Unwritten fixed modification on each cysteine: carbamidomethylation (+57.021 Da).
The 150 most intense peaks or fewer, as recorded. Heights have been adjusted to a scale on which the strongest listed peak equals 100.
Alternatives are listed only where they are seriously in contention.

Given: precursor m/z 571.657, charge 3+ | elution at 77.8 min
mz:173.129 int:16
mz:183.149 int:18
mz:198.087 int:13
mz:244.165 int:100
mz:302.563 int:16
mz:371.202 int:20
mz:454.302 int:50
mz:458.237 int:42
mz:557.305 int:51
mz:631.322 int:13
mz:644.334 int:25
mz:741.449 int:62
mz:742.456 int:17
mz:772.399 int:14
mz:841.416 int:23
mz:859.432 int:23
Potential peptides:
1. RVDSVSQSLSSLPIPK: confident, 99%
Modified residues: none
Share of listed intensity explained: 85%
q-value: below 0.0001
Peak assignments: 244.17 y2, 371.20 b3, 454.30 y4, 458.24 b4, 557.31 b5, 644.33 b6, 741.45 y7, 742.46 y7 iso1, 772.40 b7, 841.42 b8-H2O, 859.43 b8

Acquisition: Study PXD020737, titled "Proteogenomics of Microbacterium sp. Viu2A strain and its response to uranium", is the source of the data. Material from Microbacterium sp. was analysed. Sample details: strain: Viu2A. Protease: trypsin. Instrument used: Q Exactive HF.